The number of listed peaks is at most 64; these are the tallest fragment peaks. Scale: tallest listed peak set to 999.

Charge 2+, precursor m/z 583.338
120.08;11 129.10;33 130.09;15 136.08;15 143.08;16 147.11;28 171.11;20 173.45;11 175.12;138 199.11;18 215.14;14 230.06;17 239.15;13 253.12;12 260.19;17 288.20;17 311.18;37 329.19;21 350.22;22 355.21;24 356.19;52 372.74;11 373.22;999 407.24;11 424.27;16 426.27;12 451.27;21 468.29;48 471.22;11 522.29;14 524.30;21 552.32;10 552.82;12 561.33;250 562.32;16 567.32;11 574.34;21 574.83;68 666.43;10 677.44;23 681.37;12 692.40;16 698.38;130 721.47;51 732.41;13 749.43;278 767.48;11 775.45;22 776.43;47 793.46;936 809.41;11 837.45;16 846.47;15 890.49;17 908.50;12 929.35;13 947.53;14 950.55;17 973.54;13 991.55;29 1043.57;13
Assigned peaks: a2 (171.11) | y1 (175.12) | b2 (199.11) | y3-H2O (355.21) | y3-NH3 (356.19) | y3 (373.22) | b4-NH3 (451.27) | b4 (468.29) | y4-NH3 (471.22) | y9-NH3^2 (524.30) | p-H2O^2 (574.34) | p-NH3^2 (574.83) | internal-PLRPLD (692.40) | y6 (698.38) | b7-H2O (775.45) | b7-NH3 (776.43) | b7 (793.46) | y7-NH3 (837.45) | y8-NH3 (950.55) | b9-H2O (973.54) | b9 (991.55)
Peptide call: TPLRPLDPTR - good, 90%
Theoretical neutral mass: 1164.6615 Da; Backbone bonds with an ion: 4 of 9; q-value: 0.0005; Source protein: Eukaryotic translation initiation factor 4 gamma 1 (EIF4G1, Q04637); Location: 647-656

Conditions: Source organism: Homo sapiens. Experimental condition: strain: HEK293T; material: cells; genotype: 3x-FLAG empty vector; treatment: anti-FLAG pull-down; extract: anti-FLAG immunoprecipitation. Digestion was done with trypsin. Run on Orbitrap Fusion, fragmented with HCD.